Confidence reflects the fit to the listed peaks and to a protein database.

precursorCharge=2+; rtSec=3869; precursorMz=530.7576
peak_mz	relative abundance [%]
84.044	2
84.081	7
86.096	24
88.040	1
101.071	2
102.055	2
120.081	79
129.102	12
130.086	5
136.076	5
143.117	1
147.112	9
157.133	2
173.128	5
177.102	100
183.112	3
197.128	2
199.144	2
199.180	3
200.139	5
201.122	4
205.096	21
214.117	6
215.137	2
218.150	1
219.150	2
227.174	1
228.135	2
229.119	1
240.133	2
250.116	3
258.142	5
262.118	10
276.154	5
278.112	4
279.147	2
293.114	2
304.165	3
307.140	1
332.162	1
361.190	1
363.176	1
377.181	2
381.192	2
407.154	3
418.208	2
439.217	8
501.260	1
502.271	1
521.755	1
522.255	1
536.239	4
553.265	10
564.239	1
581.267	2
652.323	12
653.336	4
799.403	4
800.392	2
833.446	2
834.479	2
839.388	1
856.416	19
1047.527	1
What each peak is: y1 +K = 147.112, y2 +E = 276.154, y3 +Y = 439.217, y4 +N = 553.265, y5 +V = 652.323, y7 +GF = 856.416, b2 +GF = 205.096, b3 +G = 262.118, y1-18 = 129.102, y1-17 = 130.086, y2-18 = 258.142, y7-17 = 839.388, a2 = 177.102, p-18^2 = 521.755, int(VN) = 214.117, int(NY-28) = 250.116, int(NY) = 278.112, int(YE) = 293.114, int(GFV) = 304.165, int(VNY) = 377.181, int(NYE) = 407.154, int(GFVN) = 418.208, imm. E-18 = 84.044, imm. K-17 = 84.081, imm. E = 102.055, imm. F = 120.081, imm. Y = 136.076, p-18^2+i = 522.255
Putative peptide: GFGFVNYEK
Estimated probability: 0.99
Mods: none
Chemical formula: C51H69N11O14
Monoisotopic mass: 1059.5025 Da
Precursor mass error: -1.8 ppm
Matched intensity: 77%
Cleavages seen: 7 of 8
Organism: Saccharomyces cerevisiae
Measured neutral mass: 1059.501 Da
Residues the ladder does not order: G1-F2

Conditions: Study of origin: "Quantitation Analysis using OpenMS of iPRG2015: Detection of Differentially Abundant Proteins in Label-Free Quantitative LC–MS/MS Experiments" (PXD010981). The sample material stems from Saccharomyces cerevisiae. Yeast tryptic digest (200 ng) spiked with six protein digests; reduced, iodoacetamide-alkylated, trypsin digested; 110 min C18 nanoLC gradient on Easy-nLC 1000; Q Exactive DDA top-10 HCD, profile mode. Conditions of this sample: strain: S288c (ATCC 204508); material: tryptic digest of whole cells with spiked-in protein digests; spike-in mixture: sample 1. The proteins underwent trypsin digestion. Spectra were recorded on Q Exactive using HCD fragmentation.